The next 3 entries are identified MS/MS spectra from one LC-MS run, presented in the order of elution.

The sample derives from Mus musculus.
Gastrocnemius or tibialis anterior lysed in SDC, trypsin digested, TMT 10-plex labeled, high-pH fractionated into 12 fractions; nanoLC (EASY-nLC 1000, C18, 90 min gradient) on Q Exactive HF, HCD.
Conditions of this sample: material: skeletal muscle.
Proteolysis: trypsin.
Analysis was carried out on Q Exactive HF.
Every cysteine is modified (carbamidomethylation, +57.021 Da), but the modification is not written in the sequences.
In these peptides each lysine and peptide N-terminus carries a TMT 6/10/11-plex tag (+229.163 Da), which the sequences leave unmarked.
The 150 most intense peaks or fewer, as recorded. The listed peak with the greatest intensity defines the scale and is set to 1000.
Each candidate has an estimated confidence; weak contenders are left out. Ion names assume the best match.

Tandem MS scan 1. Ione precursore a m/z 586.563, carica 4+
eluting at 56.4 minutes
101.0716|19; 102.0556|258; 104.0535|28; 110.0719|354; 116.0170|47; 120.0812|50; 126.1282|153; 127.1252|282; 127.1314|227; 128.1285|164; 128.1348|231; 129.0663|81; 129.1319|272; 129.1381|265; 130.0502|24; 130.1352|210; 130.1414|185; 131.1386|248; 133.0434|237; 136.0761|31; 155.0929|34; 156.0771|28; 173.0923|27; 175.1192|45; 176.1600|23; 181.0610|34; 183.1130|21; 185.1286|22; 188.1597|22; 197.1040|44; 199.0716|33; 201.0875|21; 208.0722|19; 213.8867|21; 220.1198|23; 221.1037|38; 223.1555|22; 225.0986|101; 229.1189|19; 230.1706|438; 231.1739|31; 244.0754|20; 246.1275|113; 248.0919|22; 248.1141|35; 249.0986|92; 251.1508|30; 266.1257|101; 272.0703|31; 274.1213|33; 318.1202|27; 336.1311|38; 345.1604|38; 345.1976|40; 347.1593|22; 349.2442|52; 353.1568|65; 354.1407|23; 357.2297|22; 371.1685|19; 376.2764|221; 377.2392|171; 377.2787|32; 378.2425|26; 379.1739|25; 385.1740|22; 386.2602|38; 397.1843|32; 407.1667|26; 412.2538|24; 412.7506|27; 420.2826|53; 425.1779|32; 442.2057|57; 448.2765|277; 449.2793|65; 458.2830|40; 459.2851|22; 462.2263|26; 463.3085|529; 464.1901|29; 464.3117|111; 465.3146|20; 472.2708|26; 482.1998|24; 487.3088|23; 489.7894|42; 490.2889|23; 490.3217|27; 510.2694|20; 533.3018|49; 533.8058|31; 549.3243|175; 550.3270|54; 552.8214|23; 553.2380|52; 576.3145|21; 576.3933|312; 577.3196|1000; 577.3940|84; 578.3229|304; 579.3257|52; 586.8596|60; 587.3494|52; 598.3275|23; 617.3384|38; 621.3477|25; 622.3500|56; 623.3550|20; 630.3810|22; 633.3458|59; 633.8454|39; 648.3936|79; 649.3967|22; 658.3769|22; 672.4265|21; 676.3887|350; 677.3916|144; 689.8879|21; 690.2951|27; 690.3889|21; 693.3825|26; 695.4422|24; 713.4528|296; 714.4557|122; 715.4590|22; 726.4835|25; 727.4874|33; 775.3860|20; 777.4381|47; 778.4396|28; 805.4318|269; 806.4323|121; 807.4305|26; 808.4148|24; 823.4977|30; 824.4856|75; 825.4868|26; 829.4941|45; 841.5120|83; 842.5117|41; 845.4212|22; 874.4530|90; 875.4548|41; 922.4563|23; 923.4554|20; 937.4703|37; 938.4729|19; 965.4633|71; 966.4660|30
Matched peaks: 101.0716 = immonium Q, 102.0556 = immonium E, 110.0719 = immonium H, 120.0812 = immonium F, 126.1282 = tag reporter, 127.1252 = tag reporter, 127.1314 = tag reporter, 128.1285 = tag reporter, 128.1348 = tag reporter, 129.1319 = tag reporter, 129.1381 = tag reporter, 130.1352 = tag reporter, 130.1414 = tag reporter, 131.1386 = tag reporter, 133.0434 = immonium C(cam), 173.0923 = int(AE-CO), 185.1286 = int(LA), 197.1040 = int(SH-CO), 201.0875 = int(AE), 223.1555 = y2-H2O²⁺, 225.0986 = int(SH), 229.1189 = int(EV), 230.1706 = tag ion, 231.1739 = tag ion+i, 246.1275 = int(CL-CO), 251.1508 = int(HL), 266.1257 = int(HQ), 274.1213 = int(CL), 336.1311 = int(ESH-H2O), 345.1604 = int(CLA), 349.2442 = a1, 353.1568 = int(SHQ), 354.1407 = int(ESH), 357.2297 = y4²⁺, 376.2764 = y1, 377.2392 = b1, 377.2787 = y1+i, 378.2425 = b1+i, 412.2538 = y5-H2O²⁺, 412.7506 = y5-NH3²⁺, 420.2826 = a2, 425.1779 = int(AESH), 448.2765 = b2, 449.2793 = b2+i, 463.3085 = y2, 464.3117 = y2+i, 465.3146 = y2+2i, 482.1998 = int(ESHQ), 489.7894 = y6²⁺, 490.2889 = y6²⁺+i, 533.3018 = y7²⁺, 533.8058 = y7²⁺+i, 549.3243 = a3, 550.3270 = a3+i, 576.3933 = y3, 577.3196 = b3, 577.3940 = y3+i, 578.3229 = b3+i, 579.3257 = b3+2i, 633.3458 = y9²⁺, 633.8454 = y9²⁺+i, 648.3936 = a4, 649.3967 = a4+i, 658.3769 = b4-H2O, 676.3887 = b4, 677.3916 = b4+i, 689.8879 = y10²⁺, 690.3889 = y10²⁺+i, 695.4422 = y4-H2O, 713.4528 = y4, 714.4557 = y4+i, 715.4590 = y4+2i, 777.4381 = a5, 778.4396 = a5+i, 805.4318 = b5, 806.4323 = b5+i, 807.4305 = b5+2i, 823.4977 = y5-H2O, 824.4856 = y5-NH3, 825.4868 = y5-NH3+i, 841.5120 = y5, 842.5117 = y5+i, 937.4703 = a6, 938.4729 = a6+i, 965.4633 = b6, 966.4660 = b6+i
Peptide call: FAEVECLAESHQHLSK (near certain, 99%)
Organism: Mus musculus; Measured neutral mass: 2342.223 Da

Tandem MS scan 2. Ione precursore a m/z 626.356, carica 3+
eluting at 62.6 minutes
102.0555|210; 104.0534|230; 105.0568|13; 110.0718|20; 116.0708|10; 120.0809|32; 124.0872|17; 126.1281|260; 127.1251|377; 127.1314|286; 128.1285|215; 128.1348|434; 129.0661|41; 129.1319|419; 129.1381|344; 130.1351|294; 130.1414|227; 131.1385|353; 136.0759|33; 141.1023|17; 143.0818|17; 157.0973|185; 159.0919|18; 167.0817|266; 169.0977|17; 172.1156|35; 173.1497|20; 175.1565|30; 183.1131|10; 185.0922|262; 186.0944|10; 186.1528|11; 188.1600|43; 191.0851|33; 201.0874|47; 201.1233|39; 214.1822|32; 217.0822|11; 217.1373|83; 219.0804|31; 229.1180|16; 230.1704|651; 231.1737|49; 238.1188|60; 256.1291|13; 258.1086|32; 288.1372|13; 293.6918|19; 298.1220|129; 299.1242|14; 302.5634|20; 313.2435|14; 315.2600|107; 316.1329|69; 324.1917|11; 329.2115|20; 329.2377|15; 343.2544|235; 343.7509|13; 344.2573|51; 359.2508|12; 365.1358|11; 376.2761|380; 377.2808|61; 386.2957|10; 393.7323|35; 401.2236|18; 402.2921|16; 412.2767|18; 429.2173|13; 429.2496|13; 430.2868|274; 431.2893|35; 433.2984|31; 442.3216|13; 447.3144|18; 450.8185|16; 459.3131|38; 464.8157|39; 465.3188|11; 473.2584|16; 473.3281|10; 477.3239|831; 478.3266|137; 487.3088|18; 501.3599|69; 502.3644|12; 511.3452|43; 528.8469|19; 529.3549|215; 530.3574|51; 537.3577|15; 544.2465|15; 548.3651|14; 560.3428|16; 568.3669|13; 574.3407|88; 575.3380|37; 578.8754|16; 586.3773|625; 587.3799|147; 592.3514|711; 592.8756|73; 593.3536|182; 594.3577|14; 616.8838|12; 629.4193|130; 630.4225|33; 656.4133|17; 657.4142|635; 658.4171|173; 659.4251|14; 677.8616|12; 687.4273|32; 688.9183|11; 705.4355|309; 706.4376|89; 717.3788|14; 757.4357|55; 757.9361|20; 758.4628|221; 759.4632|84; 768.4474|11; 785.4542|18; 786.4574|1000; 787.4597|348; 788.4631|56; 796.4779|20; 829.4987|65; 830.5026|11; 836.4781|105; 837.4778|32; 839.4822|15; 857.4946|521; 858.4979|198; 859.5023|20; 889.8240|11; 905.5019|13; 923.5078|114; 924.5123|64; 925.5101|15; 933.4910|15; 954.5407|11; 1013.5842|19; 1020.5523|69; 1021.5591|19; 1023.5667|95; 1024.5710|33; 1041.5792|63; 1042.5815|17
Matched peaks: 102.0555 = immonium E, 104.0534 = immonium M, 105.0568 = immonium M+i, 126.1281 = tag reporter, 127.1251 = tag reporter, 127.1314 = tag reporter, 128.1285 = tag reporter, 128.1348 = tag reporter, 129.0661 = int(GA), 129.1319 = tag reporter, 129.1381 = tag reporter, 130.1351 = tag reporter, 130.1414 = tag reporter, 131.1385 = tag reporter, 141.1023 = int(AP-CO), 157.0973 = int(VG), 167.0817 = int(PS-H2O), 169.0977 = int(AP), 185.0922 = int(PS), 186.0944 = int(PS)+i, 191.0851 = int(SM-CO), 201.0874 = int(AE), 201.1233 = int(ID-CO), 217.0822 = int(DT), 219.0804 = int(SM), 229.1180 = int(ID), 230.1704 = tag ion, 231.1737 = tag ion+i, 238.1188 = int(APS-H2O), 256.1291 = int(APS), 258.1086 = int(GAE), 298.1220 = int(PSM-H2O), 299.1242 = int(PSM-H2O)+i, 315.2600 = a1, 316.1329 = int(PSM), 343.2544 = b1, 344.2573 = b1+i, 359.2508 = y1-NH3, 376.2761 = y1, 377.2808 = y1+i, 402.2921 = a2, 412.2767 = b2-H2O, 429.2173 = int(PSMI), 430.2868 = b2, 431.2893 = b2+i, 459.3131 = y2-H2O, 477.3239 = y2, 478.3266 = y2+i, 501.3599 = a3, 502.3644 = a3+i, 511.3452 = b3-H2O, 529.3549 = b3, 530.3574 = b3+i, 544.2465 = int(PSMID), 568.3669 = b4-H2O, 574.3407 = y3-H2O, 586.3773 = b4, 587.3799 = b4+i, 592.3514 = y3, 593.3536 = y3+i, 594.3577 = y3+2i, 629.4193 = a5, 630.4225 = a5+i, 657.4142 = b5, 658.4171 = b5+i, 659.4251 = b5+2i, 687.4273 = y4-H2O, 705.4355 = y4, 706.4376 = y4+i, 758.4628 = a6, 759.4632 = a6+i, 768.4474 = b6-H2O, 786.4574 = b6, 787.4597 = b6+i, 788.4631 = b6+2i, 829.4987 = a7, 830.5026 = a7+i, 836.4781 = y5, 837.4778 = y5+i, 839.4822 = b7-H2O, 857.4946 = b7, 858.4979 = b7+i, 859.5023 = b7+2i, 905.5019 = y6-H2O, 923.5078 = y6, 924.5123 = y6+i, 925.5101 = y6+2i, 954.5407 = b8, 1013.5842 = a9, 1020.5523 = y7, 1021.5591 = y7+i, 1023.5667 = b9-H2O, 1024.5710 = b9-H2O+i, 1041.5792 = b9, 1042.5815 = b9+i
Peptide call: ISVGAEAPSMIDTK (near certain, 99%)
Organism: Mus musculus; Measured neutral mass: 1876.046 Da

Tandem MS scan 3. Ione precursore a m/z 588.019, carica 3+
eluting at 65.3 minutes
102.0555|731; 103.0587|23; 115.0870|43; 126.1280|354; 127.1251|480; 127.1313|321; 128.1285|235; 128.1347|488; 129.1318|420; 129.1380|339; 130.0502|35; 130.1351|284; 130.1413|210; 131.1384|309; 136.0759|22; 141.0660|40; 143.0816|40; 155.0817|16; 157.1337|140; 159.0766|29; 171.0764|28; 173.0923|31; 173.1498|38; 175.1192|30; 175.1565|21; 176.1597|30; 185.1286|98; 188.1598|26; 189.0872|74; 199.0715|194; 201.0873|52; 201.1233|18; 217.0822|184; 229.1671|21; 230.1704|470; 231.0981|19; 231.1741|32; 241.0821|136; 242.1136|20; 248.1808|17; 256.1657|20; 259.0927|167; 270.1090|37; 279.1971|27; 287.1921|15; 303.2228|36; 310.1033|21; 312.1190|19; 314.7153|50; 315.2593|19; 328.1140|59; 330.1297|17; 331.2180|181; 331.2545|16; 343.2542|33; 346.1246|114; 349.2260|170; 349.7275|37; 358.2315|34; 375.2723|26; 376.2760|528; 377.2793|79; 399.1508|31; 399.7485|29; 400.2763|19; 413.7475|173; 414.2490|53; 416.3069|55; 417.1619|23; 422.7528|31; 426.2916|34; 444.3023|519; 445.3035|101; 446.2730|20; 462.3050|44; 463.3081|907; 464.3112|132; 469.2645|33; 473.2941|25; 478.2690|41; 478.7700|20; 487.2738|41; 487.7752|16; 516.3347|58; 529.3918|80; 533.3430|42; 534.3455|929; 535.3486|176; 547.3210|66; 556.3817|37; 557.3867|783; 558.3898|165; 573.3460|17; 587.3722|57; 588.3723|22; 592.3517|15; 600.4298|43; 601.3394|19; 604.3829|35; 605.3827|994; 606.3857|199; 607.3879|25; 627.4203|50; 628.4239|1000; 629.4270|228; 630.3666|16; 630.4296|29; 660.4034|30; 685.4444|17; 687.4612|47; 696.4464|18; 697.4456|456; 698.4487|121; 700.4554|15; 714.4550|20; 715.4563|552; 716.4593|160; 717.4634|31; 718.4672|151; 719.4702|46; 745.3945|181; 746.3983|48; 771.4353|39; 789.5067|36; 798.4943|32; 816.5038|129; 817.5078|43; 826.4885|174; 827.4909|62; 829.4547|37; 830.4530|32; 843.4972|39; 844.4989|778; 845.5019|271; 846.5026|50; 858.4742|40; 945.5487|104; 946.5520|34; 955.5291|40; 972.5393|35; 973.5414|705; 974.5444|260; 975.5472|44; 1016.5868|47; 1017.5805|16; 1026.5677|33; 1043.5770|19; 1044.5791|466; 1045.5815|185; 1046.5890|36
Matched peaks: 102.0555 = immonium E, 103.0587 = immonium E+i, 115.0870 = int(AA-CO), 126.1280 = tag reporter, 127.1251 = tag reporter, 127.1313 = tag reporter, 128.1285 = tag reporter, 128.1347 = tag reporter, 129.1318 = tag reporter, 129.1380 = tag reporter, 130.1351 = tag reporter, 130.1413 = tag reporter, 131.1384 = tag reporter, 141.0660 = int(AS-H2O), 143.0816 = int(AA), 157.1337 = int(LA-CO), 159.0766 = int(AS), 173.0923 = int(EA-CO), 185.1286 = int(LA), 189.0872 = int(SE-CO), 199.0715 = int(SE-H2O), 201.0873 = int(EA), 217.0822 = int(SE), 230.1704 = tag ion, 231.0981 = int(EE-CO), 231.1741 = tag ion+i, 241.0821 = int(EE-H2O), 256.1657 = int(AIA), 259.0927 = int(EE), 303.2228 = a1, 312.1190 = int(EEA-H2O), 328.1140 = int(SEE-H2O), 330.1297 = int(EEA), 331.2180 = b1, 346.1246 = int(SEE), 376.2760 = y1, 377.2793 = y1+i, 416.3069 = a2, 417.1619 = int(ASEE), 426.2916 = b2-H2O, 444.3023 = b2, 445.3035 = b2+i, 463.3081 = y2, 464.3112 = y2+i, 516.3347 = y3-H2O, 529.3918 = a3, 534.3455 = y3, 535.3486 = y3+i, 557.3867 = b3, 558.3898 = b3+i, 587.3722 = y4-H2O, 588.3723 = y4-H2O+i, 600.4298 = a4, 605.3827 = y4, 606.3857 = y4+i, 607.3879 = y4+2i, 628.4239 = b4, 629.4270 = b4+i, 630.4296 = b4+2i, 687.4612 = a5, 697.4456 = b5-H2O, 698.4487 = b5-H2O+i, 700.4554 = y5-H2O, 715.4563 = b5, 716.4593 = b5+i, 717.4634 = b5+2i, 718.4672 = y5, 719.4702 = y5+i, 789.5067 = y6, 816.5038 = a6, 817.5078 = a6+i, 826.4885 = b6-H2O, 827.4909 = b6-H2O+i, 844.4989 = b6, 845.5019 = b6+i, 846.5026 = b6+2i, 945.5487 = a7, 946.5520 = a7+i, 955.5291 = b7-H2O, 973.5414 = b7, 974.5444 = b7+i, 975.5472 = b7+2i, 1016.5868 = a8, 1026.5677 = b8-H2O, 1044.5791 = b8, 1045.5815 = b8+i, 1046.5890 = b8+2i
Peptide call: TLLASEEAIAASK (near certain, 99%)
Organism: Mus musculus; Measured neutral mass: 1761.035 Da